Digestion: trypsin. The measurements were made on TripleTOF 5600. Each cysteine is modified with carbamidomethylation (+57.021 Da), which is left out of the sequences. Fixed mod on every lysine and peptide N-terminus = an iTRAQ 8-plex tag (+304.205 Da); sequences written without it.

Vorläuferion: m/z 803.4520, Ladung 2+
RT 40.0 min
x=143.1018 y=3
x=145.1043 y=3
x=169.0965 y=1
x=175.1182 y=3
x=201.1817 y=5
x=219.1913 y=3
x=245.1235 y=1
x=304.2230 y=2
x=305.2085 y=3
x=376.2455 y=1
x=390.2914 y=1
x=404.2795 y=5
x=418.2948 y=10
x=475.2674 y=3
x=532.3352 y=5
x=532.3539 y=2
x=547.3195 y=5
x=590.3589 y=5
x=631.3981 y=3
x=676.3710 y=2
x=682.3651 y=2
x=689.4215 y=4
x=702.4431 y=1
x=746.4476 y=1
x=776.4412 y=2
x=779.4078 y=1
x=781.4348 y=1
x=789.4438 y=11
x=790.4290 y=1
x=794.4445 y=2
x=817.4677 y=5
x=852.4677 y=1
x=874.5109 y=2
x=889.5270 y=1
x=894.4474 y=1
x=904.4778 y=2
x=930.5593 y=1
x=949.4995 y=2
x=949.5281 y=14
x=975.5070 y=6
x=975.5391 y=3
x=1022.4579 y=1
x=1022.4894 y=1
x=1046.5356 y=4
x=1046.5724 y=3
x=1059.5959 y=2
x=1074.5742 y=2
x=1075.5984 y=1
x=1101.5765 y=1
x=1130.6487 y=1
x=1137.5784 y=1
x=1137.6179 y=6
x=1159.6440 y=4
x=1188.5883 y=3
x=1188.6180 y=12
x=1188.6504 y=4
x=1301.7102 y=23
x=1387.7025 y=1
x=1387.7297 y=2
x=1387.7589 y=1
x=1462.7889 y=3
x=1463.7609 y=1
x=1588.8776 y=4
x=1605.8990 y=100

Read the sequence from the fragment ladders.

Converting the precursor at m/z 803.4520 (2+) to neutral mass gives 1604.889 Da.

The y series goes from the C-terminus, and its starting value is water plus a proton (19.018):
y1 175.1182: +156.1004 = R
y(n) 547.3195: +372.2013 = a stretch that the mass alone does not identify
y(n) 789.4438: +242.1243 = a gap that could be E + L/I
y(n) 904.4778: +115.0340 = D
y(n) 975.5070: +71.0292 = A
y(n) 1074.5742: +99.0672 = V
y(n) 1188.6180: +114.0438 = N
Between the last y ion and the whole peptide (MH+): 417.28 = L/I with the terminal +304.21

b series from the N-terminal end, starting value H+ (1.007):
b1 418.2948: +417.2875 = L/I with the terminal +304.21
b2 532.3352: +114.0404 = N
b4 702.4431: +170.1079 = a gap that could be A + V, or G + L/I
b5 817.4677: +115.0246 = D
b6 930.5593: +113.0916 = L/I
b7 1059.5959: +129.0366 = E

Putting the steps together: LNVADLE<gap 372.2013>R. This is not a full sequence. L stands for leucine or isoleucine, which have the same mass.

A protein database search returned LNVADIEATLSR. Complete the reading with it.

372.2013: ATLS, 372.201 by calculation
The whole peptide comes to 1604.904 Da, against 1604.889 measured.

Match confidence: 99%
Peak assignments:
- 175.12: y1
- 245.12: y2-NH3
- 418.29: b1
- 532.34: b2
- 547.32: y5
- 702.44: b4
- 789.44: y7
- 794.44: prec-H2O++
- 817.47: b5
- 904.48: y8
- 930.56: b6
- 975.51: y9
- 1059.60: b7
- 1074.57: y10
- 1188.62: y11
- 1605.90: prec